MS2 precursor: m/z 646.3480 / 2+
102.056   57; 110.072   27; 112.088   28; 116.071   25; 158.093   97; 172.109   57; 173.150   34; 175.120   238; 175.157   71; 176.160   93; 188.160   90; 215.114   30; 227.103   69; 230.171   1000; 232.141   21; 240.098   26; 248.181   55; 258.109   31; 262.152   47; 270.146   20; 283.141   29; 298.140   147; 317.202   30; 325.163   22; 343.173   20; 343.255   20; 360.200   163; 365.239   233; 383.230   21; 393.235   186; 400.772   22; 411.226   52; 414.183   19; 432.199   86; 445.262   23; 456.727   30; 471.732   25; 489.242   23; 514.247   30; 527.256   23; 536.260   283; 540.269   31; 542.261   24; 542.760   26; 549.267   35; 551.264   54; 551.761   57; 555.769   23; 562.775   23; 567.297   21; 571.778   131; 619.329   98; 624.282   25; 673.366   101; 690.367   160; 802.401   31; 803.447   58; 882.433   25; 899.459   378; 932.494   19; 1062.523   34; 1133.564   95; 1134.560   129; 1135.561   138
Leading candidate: (tmt)-YPEALEQGR [99%]
Elemental formula: C54[13C]4H91N14[15N]O18 | Precursor error: +3.4 ppm | Bond coverage: 8 of 8 | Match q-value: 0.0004 | Precursor neutral mass: 1290.681 Da | Order not fixed by the main ion series: none
Matched peaks: {"102.056": "imm E", "112.088": "imm R-NH3", "158.093": "y1-NH3", "175.120": "y1", "215.114": "y2-NH3", "230.171": "tag ion", "232.141": "y2", "298.140": "internal PEA", "343.173": "y3-NH3", "360.200": "y3", "365.239": "a1", "393.235": "b1", "411.226": "internal PEAL", "489.242": "y4", "540.269": "internal PEALE", "619.329": "b3", "673.366": "y6", "690.367": "b4", "802.401": "y7", "803.447": "b5", "882.433": "y8-NH3", "899.459": "y8", "932.494": "b6"}

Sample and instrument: Protein digestion was performed with trypsin. Run on Q Exactive HF.